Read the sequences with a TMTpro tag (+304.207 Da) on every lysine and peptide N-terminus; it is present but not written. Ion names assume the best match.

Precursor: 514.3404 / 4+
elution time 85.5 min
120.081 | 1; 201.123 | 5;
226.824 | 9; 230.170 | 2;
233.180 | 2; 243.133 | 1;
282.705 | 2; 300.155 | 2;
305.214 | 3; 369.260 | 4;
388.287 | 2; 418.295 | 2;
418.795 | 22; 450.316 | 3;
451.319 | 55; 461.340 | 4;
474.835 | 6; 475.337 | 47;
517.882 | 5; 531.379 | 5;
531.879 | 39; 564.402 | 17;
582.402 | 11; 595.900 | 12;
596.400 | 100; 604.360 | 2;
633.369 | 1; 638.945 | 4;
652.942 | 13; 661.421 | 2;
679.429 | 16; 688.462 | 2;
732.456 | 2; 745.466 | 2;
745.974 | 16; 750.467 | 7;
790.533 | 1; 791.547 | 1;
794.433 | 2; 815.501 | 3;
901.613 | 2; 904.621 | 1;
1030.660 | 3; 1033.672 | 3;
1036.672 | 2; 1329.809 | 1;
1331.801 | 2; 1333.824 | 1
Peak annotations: y1+ (451.319), y2+ (564.402), y2++ (282.705), y3+ (679.429), y4+ (750.467), b1++ (369.260), b2++ (418.795), b3++ (475.337), b4++ (531.879), b5++ (596.400), b6++ (652.942), b7++ (688.462), b8++ (745.974), y3-H2O+ (661.421), y4-H2O+ (732.456), internal LE (243.133), internal IAD (300.155), cleaved tag (305.214)
Peptide candidates:
1. KVLLEIADLK (confidence 99%)
Elemental formula: C77[13C]21H171N15[15N]6O24; Calculated mass: 2053.3332 Da; Mass error: -0.4 ppm

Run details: Digestion of the proteins employed trypsin. Measurements were performed with Orbitrap Fusion Lumos as the instrument.